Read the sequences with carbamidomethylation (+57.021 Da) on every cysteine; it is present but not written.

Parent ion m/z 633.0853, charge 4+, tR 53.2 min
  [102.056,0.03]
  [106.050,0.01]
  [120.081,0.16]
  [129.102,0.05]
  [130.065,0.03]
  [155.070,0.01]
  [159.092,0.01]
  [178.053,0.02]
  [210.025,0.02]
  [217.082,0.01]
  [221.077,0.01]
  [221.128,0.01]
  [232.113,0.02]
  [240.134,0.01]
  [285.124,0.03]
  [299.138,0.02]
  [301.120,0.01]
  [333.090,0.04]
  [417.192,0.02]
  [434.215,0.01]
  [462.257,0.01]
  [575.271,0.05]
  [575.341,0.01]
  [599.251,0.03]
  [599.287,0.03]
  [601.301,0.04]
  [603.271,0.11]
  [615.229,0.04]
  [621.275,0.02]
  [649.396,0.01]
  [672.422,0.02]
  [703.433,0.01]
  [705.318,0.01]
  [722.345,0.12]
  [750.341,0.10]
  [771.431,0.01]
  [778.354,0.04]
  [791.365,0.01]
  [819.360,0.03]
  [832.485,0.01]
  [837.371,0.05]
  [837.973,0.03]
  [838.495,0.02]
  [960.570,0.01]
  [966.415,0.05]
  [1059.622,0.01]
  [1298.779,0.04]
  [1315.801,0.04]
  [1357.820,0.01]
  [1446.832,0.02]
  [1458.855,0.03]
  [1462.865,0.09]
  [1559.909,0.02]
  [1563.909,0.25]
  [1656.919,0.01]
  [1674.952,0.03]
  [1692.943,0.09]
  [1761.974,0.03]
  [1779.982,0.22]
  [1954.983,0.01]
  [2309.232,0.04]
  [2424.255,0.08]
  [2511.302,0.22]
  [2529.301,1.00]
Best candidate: MREWFSETFQKVKEKLKIDS, high, 99%
Chemical formula: C115H181N29O33S
Explained intensity: 76%
Cleavages seen: 14 of 19
From protein: Apolipoprotein C-I (APOC1, P02654)
Location: 64-83
Protein's organism: Homo sapiens
Neutral mass: 2528.312 Da
Fragment matches: p 2529.301, y13 1563.909, y15 1779.982, Imm-F 120.081, a5 722.345, b4 603.271, b5 750.341, y12 1462.865, y14 1692.943, b19 2424.255, b6 837.371, b7 966.415, y11 1315.801, b18 2309.232, y11-NH3 1298.779, y14-H2O²⁺ 837.973, b9-NH3²⁺ 599.251, y14-H2O 1674.952, Imm-E 102.056, b6-H2O 819.360, y15-H2O 1761.974, b3 417.192, y8 960.570, Imm-W 159.092, y2 221.077, internal SE 217.082, y1 106.050, y5 575.341, y4 462.257, y6 703.433, y7 832.485, y11-H2O²⁺ 649.396, b15 1954.983

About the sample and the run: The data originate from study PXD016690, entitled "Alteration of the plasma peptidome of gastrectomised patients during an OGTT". The sample was sourced from Homo sapiens. Sample conditions: material: blood plasma; extract: acetonitrile precipitation and HLB solid-phase extraction (peptides). No protease was added before measurement. The instrument was Q Exactive.